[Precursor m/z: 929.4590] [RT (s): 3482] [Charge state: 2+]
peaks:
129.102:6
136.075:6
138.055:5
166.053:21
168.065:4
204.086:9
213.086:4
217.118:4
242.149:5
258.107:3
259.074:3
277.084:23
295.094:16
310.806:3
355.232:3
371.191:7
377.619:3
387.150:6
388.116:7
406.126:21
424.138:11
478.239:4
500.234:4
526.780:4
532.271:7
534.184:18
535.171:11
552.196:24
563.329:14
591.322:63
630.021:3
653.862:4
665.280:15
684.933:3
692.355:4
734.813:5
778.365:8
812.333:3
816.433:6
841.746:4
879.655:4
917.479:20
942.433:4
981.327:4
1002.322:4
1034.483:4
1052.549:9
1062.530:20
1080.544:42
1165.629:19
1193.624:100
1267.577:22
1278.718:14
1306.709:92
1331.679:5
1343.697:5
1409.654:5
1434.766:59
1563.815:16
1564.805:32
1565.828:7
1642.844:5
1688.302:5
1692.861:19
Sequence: RGTYLPQTYIIQEEM[Oxidation]
Estimated probability: 99%
Close rivals: n/a
Molecular formula: C82H128N20O27S | Theoretical neutral mass: 1856.8979 Da | Mass error: +3.0 ppm | Cleavages seen: 10 of 14
Ion assignments: 136.075 -> Imm-Y | 166.053 -> y1 | 242.149 -> internal-IQ | 258.107 -> internal-QE | 277.084 -> y2-18 | 295.094 -> y2 | 355.232 -> internal-IIQ | 371.191 -> internal-IQE | 387.150 -> internal-QEE | 406.126 -> y3-18 | 424.138 -> y3 | 478.239 -> b4 | 500.234 -> internal-IQEE | 534.184 -> y4-18 | 535.171 -> y4-17 | 552.196 -> y4 | 563.329 -> a5 | 591.322 -> b5 | 653.862 -> b11^2 | 665.280 -> y5 | 778.365 -> y6 | 816.433 -> b7 | 917.479 -> b8 | 1052.549 -> a9 | 1062.530 -> b9-18 | 1080.544 -> b9 | 1165.629 -> a10 | 1193.624 -> b10 | 1267.577 -> y10 | 1278.718 -> a11 | 1306.709 -> b11 | 1434.766 -> b12 | 1563.815 -> b13 | 1692.861 -> b14

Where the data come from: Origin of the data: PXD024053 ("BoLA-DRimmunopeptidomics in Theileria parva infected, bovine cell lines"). The sample is from Bos taurus. The peptides were measured without protease digestion.